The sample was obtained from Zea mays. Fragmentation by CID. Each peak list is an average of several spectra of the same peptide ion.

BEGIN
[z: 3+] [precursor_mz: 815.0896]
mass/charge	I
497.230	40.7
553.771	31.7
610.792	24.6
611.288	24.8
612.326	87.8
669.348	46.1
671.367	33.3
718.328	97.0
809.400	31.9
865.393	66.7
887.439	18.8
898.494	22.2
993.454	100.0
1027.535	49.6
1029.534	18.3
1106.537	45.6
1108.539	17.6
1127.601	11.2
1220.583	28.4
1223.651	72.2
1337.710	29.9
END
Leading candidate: TPAYDGLFQINPVENIFTLYK, 90%
Explained intensity: 79%
Cleavages seen: 8 of 20
Residues whose order the peaks leave open: T1-L7, P12-V13, N15-I16, F17-K21
Assignments: {"b9": 993.454, "b7": 718.328, "y10++": 612.326, "y10": 1223.651, "b8": 865.393, "y8": 1027.535, "y11++": 669.348, "b10": 1106.537, "y5": 671.367, "p-NH3+++": 809.400, "y11": 1337.710, "b11": 1220.583, "y7": 898.494}